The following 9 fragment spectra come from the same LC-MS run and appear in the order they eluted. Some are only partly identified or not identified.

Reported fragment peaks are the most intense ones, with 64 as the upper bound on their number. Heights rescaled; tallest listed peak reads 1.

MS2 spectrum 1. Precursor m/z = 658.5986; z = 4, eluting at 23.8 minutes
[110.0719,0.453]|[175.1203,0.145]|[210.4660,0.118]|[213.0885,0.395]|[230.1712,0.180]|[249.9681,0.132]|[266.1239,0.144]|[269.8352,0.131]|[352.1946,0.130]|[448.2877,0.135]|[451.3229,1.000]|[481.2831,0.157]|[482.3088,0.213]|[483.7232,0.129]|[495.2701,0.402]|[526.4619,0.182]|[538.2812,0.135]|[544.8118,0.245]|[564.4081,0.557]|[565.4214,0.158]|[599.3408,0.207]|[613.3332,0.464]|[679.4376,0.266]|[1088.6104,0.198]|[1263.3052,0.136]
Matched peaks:
  451.3229 y1
  564.4081 y2
  679.4376 y3
  495.2701 b5^2+
  1088.6104 b6
  544.8118 b6^2+
  613.3332 b7^2+
  213.0885 internal DP
  110.0719 H immonium
Matches:
#1 (+304.21)-MRPYHVHQEEEDPDIK(+304.21) (high, 90%)
Modified residues: a TMTpro tag on the N-terminus and a TMTpro tag on K16; Intensity explained: 62%; Bond coverage: 6 of 15; Protein: Ras-specific guanine nucleotide-releasing factor 2 (Rasgrf2, P70392); Organism: Mus musculus; Measured neutral mass: 2630.365 Da

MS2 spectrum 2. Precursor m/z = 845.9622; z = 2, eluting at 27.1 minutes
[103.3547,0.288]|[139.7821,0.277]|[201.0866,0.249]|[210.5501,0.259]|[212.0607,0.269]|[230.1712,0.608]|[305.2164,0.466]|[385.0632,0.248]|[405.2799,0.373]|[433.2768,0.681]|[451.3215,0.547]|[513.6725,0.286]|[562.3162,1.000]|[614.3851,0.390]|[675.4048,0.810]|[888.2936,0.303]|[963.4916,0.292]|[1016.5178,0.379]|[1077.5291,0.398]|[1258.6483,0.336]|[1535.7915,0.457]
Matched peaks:
  451.3215 y1
  614.3851 y2
  1016.5178 y5
  1258.6483 y7
  433.2768 b1
  562.3162 b2
  675.4048 b3
  963.4916 b5
  1077.5291 b6
  405.2799 a1
  305.2164 intact tag
Matches:
#1 (+304.21)-QEIC(+57.02)QNYK(+304.21) (very high, 99%)
Modified residues: a TMTpro tag on the N-terminus, carbamidomethylation on C4 and a TMTpro tag on K8; Intensity explained: 64%; Bond coverage: 6 of 7; Measured neutral mass: 1689.910 Da

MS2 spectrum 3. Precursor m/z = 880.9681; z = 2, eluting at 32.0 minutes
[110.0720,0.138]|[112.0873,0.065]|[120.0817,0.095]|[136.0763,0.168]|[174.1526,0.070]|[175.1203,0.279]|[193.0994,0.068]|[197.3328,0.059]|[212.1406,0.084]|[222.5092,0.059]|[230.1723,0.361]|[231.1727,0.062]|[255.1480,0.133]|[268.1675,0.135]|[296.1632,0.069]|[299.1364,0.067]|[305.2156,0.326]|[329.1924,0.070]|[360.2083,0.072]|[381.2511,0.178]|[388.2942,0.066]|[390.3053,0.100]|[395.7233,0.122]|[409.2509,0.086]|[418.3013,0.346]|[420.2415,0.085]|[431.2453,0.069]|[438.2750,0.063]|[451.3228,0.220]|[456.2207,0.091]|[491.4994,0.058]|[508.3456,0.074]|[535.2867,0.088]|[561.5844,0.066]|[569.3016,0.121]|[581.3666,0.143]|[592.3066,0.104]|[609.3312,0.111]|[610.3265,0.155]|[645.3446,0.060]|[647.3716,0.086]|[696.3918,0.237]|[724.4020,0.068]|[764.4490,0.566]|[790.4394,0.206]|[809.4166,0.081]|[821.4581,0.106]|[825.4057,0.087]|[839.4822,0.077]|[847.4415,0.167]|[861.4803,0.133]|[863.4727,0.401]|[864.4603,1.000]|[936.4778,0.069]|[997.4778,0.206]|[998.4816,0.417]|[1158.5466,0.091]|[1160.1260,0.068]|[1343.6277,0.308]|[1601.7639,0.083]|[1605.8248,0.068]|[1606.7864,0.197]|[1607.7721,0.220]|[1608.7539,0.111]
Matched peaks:
  451.3228 y1
  764.4490 y4
  936.4778 y6
  1343.6277 y9
  418.3013 b1
  581.3666 b2
  696.3918 b3
  997.4778 b6
  861.4803 y5-H2O
  390.3053 a1
  136.0763 Y immonium
  305.2156 intact tag
Matches:
#1 (+304.21)-LYDEGDPSEK(+304.21) (very high, 99%)
Modified residues: a TMTpro tag on the N-terminus and a TMTpro tag on K10; Intensity explained: 29%; Bond coverage: 6 of 9; Protein: Nucleus accumbens-associated protein 1 (Nacc1, Q7TSZ8); Organism: Mus musculus; Measured neutral mass: 1759.922 Da

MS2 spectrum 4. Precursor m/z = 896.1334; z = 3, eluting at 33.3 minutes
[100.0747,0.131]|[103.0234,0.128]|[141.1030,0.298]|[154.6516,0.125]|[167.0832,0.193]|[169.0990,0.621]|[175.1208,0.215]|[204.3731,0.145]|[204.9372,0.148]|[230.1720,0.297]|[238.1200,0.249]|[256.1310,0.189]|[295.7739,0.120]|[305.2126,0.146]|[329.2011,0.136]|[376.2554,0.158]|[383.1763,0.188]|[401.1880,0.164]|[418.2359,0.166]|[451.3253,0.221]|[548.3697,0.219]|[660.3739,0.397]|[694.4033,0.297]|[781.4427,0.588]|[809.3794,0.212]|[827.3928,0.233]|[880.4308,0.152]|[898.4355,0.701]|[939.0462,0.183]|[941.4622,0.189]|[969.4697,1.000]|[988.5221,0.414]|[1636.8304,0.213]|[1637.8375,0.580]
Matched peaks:
  451.3253 y1
  694.4033 y3
  781.4427 y4
  827.3928 b5
  898.4355 b6
  969.4697 b7
  809.3794 b5-H2O
  880.4308 b6-H2O
  238.1200 internal APS-H2O
  256.1310 internal APS
  401.1880 internal PAMT
Matches:
#1 (+304.21)-STC(+57.02)SSAAPSAPAPAMTISENK(+304.21) (high, 90%)
Modified residues: a TMTpro tag on the N-terminus, carbamidomethylation on C3 and a TMTpro tag on K21; Intensity explained: 43%; Bond coverage: 6 of 20; Protein: Cytospin-A (Specc1l, Q2KN98); Organism: Mus musculus; Measured neutral mass: 2685.378 Da

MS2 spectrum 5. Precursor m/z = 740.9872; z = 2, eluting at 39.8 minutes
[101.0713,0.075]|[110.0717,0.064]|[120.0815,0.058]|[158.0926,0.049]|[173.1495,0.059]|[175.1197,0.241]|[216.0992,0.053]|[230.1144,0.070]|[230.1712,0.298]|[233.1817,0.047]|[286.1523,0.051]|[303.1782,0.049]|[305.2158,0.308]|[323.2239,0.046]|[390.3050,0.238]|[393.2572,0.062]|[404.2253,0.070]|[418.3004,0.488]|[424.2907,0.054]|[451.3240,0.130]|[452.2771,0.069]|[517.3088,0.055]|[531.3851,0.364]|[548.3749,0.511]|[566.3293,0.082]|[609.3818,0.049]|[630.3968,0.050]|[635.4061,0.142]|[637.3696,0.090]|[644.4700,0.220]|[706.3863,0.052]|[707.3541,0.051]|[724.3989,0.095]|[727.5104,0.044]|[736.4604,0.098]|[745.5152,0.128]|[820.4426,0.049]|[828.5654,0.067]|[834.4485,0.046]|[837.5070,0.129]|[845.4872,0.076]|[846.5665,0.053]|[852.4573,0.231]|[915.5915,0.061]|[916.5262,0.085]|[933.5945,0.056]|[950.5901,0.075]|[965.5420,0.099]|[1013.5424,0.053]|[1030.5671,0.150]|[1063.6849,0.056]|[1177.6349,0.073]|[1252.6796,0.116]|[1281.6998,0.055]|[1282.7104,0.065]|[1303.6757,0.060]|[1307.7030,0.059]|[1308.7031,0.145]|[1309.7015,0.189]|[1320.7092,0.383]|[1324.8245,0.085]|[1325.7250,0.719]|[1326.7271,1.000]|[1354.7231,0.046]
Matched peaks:
  451.3240 y1
  548.3749 y2
  635.4061 y3
  736.4604 y4
  837.5070 y5
  950.5901 y6
  1063.6849 y7
  418.3004 b1
  531.3851 b2
  644.4700 b3
  745.5152 b4
  846.5665 b5
  933.5945 b6
  727.5104 b4-H2O
  828.5654 b5-H2O
  915.5915 b6-H2O
  390.3050 a1
  305.2158 intact tag
Matches:
#1 (+304.21)-LLLTTSPK(+304.21) (low, 40%)
#2 (+304.21)-LLLTTPSK(+304.21) (very low, 30%)
#3 none of these (very low, 30%)
The peaks leave doubt about the order of one residue pair.
Measured neutral mass: 1479.960 Da
Looks chimeric with: (+304.21)-FNASQLITQR/2 at m/z 741.43, with y1 175.1197, y2 303.1782, y3 404.2253, y4 517.3088, b2 566.3293, y5 630.3968, b3 637.3696, b4 724.3989, y7 845.4872, b5 852.4573, y8 916.5262, b6 965.5420, y9 1030.5671

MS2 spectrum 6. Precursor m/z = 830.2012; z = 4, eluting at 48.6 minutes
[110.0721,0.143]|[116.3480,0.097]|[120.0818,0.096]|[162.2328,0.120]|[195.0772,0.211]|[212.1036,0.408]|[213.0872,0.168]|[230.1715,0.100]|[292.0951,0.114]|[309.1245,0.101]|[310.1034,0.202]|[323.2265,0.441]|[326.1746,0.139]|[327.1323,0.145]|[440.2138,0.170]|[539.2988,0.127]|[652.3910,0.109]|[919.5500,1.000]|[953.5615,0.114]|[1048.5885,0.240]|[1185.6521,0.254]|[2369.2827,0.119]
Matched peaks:
  652.3910 y5
  919.5500 y8
  1048.5885 y9
  1185.6521 y10
  213.0872 internal PD
  326.1746 internal PDI
  110.0721 H immonium
Matches:
#1 (+304.21)-NPDILVGENDLTALSYLHEPAVLHNLR (low, 60%)
#2 none of these (low, 40%)
Measured neutral mass: 3316.776 Da

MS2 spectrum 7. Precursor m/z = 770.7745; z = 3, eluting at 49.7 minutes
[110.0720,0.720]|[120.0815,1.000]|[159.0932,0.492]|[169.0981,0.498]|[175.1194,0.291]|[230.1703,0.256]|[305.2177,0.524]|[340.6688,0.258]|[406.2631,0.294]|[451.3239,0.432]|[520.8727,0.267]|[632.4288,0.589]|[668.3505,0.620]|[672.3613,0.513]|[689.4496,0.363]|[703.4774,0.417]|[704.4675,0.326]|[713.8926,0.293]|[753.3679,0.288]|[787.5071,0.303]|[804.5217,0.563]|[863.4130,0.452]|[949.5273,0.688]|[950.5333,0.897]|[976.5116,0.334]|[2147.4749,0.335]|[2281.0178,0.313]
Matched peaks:
  175.1194 y1
  668.3505 y6
  949.5273 y9
  406.2631 b1
  632.4288 b3
  703.4774 b4
  804.5217 b5
  110.0720 H immonium
  305.2177 intact tag
Matches:
#1 (+304.21)-TLLATVDETIPALPASTHR (high, 90%)
Modified residues: a TMTpro tag on the N-terminus; Intensity explained: 38%; Bond coverage: 7 of 18; Protein: Focal adhesion kinase 1 (Ptk2, P34152); Organism: Mus musculus; Measured neutral mass: 2309.302 Da

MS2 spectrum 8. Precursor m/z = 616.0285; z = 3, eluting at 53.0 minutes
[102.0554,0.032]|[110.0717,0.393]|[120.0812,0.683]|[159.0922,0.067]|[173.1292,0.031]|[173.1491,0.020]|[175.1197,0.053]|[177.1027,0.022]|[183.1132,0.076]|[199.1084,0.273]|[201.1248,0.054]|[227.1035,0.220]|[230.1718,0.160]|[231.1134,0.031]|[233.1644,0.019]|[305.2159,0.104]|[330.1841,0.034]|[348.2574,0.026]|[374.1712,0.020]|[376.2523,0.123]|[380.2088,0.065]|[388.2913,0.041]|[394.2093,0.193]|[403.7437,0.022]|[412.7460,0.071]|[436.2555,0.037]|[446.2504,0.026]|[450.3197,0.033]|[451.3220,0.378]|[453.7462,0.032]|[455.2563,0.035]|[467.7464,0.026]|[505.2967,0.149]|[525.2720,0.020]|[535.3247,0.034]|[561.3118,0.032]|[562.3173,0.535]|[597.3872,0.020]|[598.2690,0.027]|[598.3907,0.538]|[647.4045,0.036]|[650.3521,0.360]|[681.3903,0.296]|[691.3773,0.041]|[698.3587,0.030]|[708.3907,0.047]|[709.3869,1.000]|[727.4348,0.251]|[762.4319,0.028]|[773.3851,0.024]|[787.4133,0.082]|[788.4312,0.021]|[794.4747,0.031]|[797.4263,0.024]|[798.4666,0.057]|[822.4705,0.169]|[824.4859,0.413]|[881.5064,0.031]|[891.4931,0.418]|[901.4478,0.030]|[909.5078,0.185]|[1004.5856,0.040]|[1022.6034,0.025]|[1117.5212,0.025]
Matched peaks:
  451.3220 y1
  598.3907 y2
  727.4348 y3
  824.4859 y4
  412.7460 y4^2+
  376.2523 b1
  505.2967 b2
  562.3173 b3
  709.3869 b4
  822.4705 b5
  909.5078 b6
  403.7437 y4-H2O^2+
  691.3773 b4-H2O
  891.4931 b6-H2O
  1004.5856 b7-H2O
  348.2574 a1
  681.3903 a4
  794.4747 a5
  881.5064 a6
  173.1292 internal IS-CO
  183.1132 internal IS-H2O
  199.1084 internal PE-CO
  201.1248 internal IS
  227.1035 internal PE
  374.1712 internal PEF
  102.0554 E immonium
  120.0812 F immonium
  305.2159 intact tag
Matches:
#1 (+304.21)-AEGFISLPEFK(+304.21) (very high, 99%)
Modified residues: a TMTpro tag on the N-terminus and a TMTpro tag on K11; Intensity explained: 74%; Bond coverage: 10 of 10; Protein: Connector enhancer of kinase suppressor of ras 2 (Cnksr2, Q80YA9); Organism: Mus musculus; Measured neutral mass: 1845.064 Da

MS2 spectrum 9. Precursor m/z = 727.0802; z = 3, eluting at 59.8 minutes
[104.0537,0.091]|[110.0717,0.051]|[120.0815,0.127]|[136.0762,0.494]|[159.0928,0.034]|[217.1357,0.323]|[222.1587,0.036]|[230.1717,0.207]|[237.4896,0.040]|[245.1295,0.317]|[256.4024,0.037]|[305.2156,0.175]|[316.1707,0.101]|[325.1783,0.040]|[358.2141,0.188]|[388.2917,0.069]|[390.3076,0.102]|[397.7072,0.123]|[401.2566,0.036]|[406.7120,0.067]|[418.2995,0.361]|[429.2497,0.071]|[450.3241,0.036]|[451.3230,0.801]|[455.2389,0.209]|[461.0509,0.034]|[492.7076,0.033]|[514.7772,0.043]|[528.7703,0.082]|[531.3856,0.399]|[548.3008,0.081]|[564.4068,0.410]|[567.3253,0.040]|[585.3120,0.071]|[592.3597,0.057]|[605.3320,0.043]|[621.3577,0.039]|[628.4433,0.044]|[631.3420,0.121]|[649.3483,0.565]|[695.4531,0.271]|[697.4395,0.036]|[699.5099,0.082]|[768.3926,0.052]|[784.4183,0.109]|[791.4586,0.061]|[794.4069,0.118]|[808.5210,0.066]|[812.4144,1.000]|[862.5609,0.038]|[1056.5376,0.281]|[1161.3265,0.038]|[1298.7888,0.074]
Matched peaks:
  451.3230 y1
  564.4068 y2
  695.4531 y3
  808.5210 y4
  548.3008 b2
  649.3483 b3
  812.4144 b4
  1056.5376 b6
  631.3420 b3-H2O
  794.4069 b4-H2O
  621.3577 a3
  784.4183 a4
  217.1357 internal PF-CO
  245.1295 internal PF
  316.1707 internal LAM
  358.2141 internal PFL
  429.2497 internal PFLA
  104.0537 M immonium
  120.0815 F immonium
  136.0762 Y immonium
  305.2156 intact tag
Matches:
#1 (+304.21)-ENTYPFLAMIMLK(+304.21) (very high, 99%)
Modified residues: a TMTpro tag on the N-terminus and a TMTpro tag on K13; Intensity explained: 68%; Bond coverage: 8 of 12; Protein: FAS-associated factor 2 (Faf2, Q3TDN2); Organism: Mus musculus; Measured neutral mass: 2178.219 Da

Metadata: The sample originates from Mus musculus. Sample details: material: medial prefrontal cortex. enzyme=trypsin. The spectra were recorded on Orbitrap Fusion Lumos.